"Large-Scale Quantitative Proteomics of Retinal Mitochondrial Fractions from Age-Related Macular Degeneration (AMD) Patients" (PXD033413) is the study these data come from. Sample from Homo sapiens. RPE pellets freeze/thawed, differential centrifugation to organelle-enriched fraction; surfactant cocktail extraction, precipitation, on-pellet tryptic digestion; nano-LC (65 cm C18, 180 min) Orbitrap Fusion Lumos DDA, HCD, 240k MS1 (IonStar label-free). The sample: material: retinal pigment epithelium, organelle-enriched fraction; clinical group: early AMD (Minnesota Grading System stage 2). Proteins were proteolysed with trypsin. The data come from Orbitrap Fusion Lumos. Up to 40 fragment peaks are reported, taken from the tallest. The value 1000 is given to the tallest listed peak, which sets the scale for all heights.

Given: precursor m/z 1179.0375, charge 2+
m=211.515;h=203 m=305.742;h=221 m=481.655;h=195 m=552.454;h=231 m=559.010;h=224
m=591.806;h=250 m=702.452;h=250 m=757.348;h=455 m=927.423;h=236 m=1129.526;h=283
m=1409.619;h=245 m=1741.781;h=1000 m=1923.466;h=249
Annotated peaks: {"y6": 757.348, "y9": 1129.526, "y15": 1741.781, "y16-NH3++": 927.423}
Peptide candidates:
1. TSGLAGEPEGELSKEDHENTEK: about even
Observed mass: 2356.060 Da